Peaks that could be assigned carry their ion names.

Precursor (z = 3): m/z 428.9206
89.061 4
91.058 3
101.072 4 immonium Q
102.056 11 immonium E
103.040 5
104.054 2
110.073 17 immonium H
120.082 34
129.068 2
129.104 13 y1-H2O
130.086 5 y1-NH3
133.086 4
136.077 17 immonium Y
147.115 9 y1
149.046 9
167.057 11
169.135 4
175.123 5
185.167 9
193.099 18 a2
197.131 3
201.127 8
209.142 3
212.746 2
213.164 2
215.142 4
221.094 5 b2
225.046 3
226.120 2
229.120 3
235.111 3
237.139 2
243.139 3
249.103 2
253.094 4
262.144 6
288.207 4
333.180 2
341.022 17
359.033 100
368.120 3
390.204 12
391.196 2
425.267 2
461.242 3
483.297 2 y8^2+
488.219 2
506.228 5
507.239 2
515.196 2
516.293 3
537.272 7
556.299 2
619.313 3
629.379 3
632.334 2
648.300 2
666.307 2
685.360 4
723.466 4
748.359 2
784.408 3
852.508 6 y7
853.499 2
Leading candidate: GYVIELQHVVK, probability 35%
Measured neutral mass: 1283.740 Da

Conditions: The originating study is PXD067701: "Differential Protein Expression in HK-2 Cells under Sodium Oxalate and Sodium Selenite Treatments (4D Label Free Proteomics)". The sample was taken from Homo sapiens. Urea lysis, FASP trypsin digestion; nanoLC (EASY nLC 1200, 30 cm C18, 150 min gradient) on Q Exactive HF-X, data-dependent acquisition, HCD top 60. enzyme=trypsin. Fragmentation: HCD.